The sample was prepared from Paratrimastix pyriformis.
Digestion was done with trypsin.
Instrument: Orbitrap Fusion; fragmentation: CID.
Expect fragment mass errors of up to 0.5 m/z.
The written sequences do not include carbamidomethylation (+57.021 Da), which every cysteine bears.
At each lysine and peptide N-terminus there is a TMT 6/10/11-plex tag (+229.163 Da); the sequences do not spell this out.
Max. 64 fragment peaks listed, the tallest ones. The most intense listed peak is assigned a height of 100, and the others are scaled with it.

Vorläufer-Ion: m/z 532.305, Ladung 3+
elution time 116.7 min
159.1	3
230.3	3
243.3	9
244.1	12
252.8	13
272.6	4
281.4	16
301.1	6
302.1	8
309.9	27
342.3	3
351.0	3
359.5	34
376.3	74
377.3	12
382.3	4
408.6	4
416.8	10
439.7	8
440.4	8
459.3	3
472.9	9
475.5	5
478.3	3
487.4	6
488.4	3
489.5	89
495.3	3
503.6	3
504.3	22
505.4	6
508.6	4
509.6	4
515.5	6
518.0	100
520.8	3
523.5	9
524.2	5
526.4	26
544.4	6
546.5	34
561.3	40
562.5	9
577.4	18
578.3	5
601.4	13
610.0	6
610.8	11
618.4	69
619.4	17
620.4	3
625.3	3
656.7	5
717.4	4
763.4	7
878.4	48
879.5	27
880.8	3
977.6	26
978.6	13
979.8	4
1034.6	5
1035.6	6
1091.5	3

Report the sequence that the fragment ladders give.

The precursor appears at m/z 532.305 with charge 3+; its neutral mass is 1593.893 Da.

y series, reading in from the C-terminus, initial value water plus a proton (19.018):
y1 376.3: +357.3 = K(+229.16)
y2 504.3: +128.0 = Q
y3 561.3: +57.0 = G
y4 618.4: +57.1 = G
y5 717.4: +99.0 = V
What remains between the final y ion and the whole peptide (MH+)? 877.5 = a stretch that the mass alone does not identify

b fragments, read from the N-terminus, starting with one proton (1.007):
b2 478.3: +477.3 = perhaps F + T, or M(+15.99) + T, after taking off the terminal +229.16 (order unknown)
b3 577.4: +99.1 = V
b4 763.4: +186.0 = W
b5 878.4: +115.0 = D
b6 977.6: +99.2 = V
b7 1034.6: +57.0 = G
b8 1091.5: +56.9 = G
Subtracting water and the last b ion from MH+: 485.4 = perhaps K(+229.16) + Q (order unknown)

These singly charged ions give only part of the sequence: [477.3]VWDVGGQK.

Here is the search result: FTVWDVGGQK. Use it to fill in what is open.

The gap of 477.3 is [TMT6plex]-FT, calculated 477.279.
The peptide's calculated mass is 1593.892 Da.

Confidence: 0.99
Fragment assignments: {"159.1": "imm W", "252.8": "y2^2", "281.4": "y3^2", "309.9": "y4^2", "359.5": "y5^2", "376.3": "y1", "416.8": "y6^2", "439.7": "b5^2", "478.3": "b2", "489.5": "b6^2", "504.3": "y2", "505.4": "y2+i", "518.0": "b7^2", "526.4": "p-H2O^3", "544.4": "y3-NH3", "546.5": "b8^2", "561.3": "y3", "562.5": "y3+i", "577.4": "b3", "578.3": "b3+i", "610.0": "y9^2", "610.8": "b9^2", "618.4": "y4", "619.4": "y4+i", "717.4": "y5", "763.4": "b4", "878.4": "b5", "879.5": "b5+i", "977.6": "b6", "978.6": "b6+i", "1034.6": "b7", "1091.5": "b8"}